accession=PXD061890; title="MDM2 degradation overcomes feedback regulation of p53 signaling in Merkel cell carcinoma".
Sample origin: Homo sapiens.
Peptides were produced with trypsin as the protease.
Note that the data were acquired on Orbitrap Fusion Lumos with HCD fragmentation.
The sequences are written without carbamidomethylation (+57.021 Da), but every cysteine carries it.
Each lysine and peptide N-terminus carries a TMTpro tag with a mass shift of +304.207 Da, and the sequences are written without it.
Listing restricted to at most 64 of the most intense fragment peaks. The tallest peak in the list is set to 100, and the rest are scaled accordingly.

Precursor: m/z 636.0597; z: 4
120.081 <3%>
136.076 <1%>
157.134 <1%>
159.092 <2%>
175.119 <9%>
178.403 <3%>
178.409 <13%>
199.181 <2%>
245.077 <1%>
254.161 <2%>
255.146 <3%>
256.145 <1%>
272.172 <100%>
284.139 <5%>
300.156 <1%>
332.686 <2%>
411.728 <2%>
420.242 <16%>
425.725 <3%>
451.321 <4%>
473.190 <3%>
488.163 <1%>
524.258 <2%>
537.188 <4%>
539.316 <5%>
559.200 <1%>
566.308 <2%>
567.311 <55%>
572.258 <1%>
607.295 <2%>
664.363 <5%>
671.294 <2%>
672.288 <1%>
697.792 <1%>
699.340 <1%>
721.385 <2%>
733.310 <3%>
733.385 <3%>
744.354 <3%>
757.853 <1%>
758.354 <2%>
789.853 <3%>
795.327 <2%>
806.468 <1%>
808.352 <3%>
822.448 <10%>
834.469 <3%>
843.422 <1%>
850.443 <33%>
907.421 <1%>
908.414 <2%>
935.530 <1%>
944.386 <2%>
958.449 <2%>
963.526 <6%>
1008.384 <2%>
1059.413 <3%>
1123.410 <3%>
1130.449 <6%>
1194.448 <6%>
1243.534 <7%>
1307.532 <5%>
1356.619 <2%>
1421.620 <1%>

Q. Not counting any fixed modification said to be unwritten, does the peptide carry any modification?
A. Yes, modified as follows: oxidation on M14.

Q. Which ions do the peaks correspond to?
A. 175.119 (y1) | 272.172 (y2) | 524.258 (y4) | 671.294 (y5) | 808.352 (y6) | 907.421 (y7) | 697.792 (y11^2) | 733.310 (y12^2) | 789.853 (y13^2) | 420.242 (b1) | 567.311 (b2) | 664.363 (b3) | 850.443 (b4) | 963.526 (b5) | 254.161 (y2-H2O) | 255.146 (y2-NH3) | 607.295 (y5-CH4SO) | 744.354 (y6-CH4SO) | 843.422 (y7-CH4SO) | 958.449 (y8-CH4SO) | 757.853 (y13-CH4SO^2) | 539.316 (a2) | 822.448 (a4) | 935.530 (a5) | 245.077 (internal-DE) | 256.145 (internal-PW-CO) | 284.139 (internal-PW) | 300.156 (internal-LAD) | 488.163 (internal-DEQD) | 537.188 (internal-HM(+15.99)HD) | 120.081 (F immonium) | 159.092 (W immonium) | 758.354 (y13-CH4SO^2 isotope)

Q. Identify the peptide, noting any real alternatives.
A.
1. DFPWILADEQDVHM(+15.99)HDPR	99%

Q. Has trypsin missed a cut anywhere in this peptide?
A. None.